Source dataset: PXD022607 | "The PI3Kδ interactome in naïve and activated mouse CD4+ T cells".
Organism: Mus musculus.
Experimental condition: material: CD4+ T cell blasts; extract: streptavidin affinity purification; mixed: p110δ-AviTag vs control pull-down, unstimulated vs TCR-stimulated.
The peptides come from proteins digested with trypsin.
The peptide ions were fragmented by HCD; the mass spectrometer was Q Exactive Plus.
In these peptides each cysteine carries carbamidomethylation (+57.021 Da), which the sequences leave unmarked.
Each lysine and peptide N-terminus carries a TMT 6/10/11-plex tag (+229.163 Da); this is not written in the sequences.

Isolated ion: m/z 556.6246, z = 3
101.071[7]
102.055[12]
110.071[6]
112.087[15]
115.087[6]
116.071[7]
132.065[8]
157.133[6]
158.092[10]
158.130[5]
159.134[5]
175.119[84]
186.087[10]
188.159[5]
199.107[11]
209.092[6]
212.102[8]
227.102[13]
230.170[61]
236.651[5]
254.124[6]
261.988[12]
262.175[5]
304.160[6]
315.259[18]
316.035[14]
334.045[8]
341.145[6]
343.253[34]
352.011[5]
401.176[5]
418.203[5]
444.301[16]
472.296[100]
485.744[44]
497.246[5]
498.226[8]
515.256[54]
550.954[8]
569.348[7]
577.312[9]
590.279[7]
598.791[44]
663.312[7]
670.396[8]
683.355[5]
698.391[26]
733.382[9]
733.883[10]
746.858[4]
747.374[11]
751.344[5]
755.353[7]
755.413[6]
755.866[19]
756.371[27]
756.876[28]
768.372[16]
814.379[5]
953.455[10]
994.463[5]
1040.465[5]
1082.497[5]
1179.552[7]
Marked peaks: 175.119: y1 +R | 304.160: y2 +E | 418.203: y3 +N | 515.256: y4 +P | 485.744: y8++ | 598.791: y10++ +PE | 663.312: y11++ +E | 343.253: b1 +L | 472.296: b2 +E | 569.348: b3 +P | 698.391: b4 +E | 755.413: b5 +G | 577.312: b8++ +QNR | 747.374: b11++ +PNE | 158.092: y1-NH3 | 401.176: y3-NH3 | 497.246: y4-H2O | 498.226: y4-NH3 | 768.372: y6-NH3 | 953.455: y8-NH3 | 1082.497: y9-NH3 | 1179.552: y10-NH3 | 590.279: y10-NH3++ | 315.259: a1 | 444.301: a2 | 670.396: a4 | 550.954: prec-NH3+++ | 186.087: internal GQ | 199.107: internal EP-CO | 209.092: internal EP-H2O | 212.102: internal PN | 227.102: internal EP | 341.145: internal PNE | 101.071: immonium Q | 102.055: immonium E | 112.087: immonium R-NH3 | 230.170: cleaved tag
Top candidate: LEPEGQNRPNER
Confidence: 0.99
PTMs: only the fixed ones
Monoisotopic mass: 1666.8590 Da
Error: -4.2 ppm
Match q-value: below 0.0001
Protein: Histone-lysine N-methyltransferase NSD3 (Nsd3, Q6P2L6)
Protein positions: 219-230
Species: Mus musculus
Neutral mass: 1666.852 Da
Residues whose order the peaks leave open: Q6-R8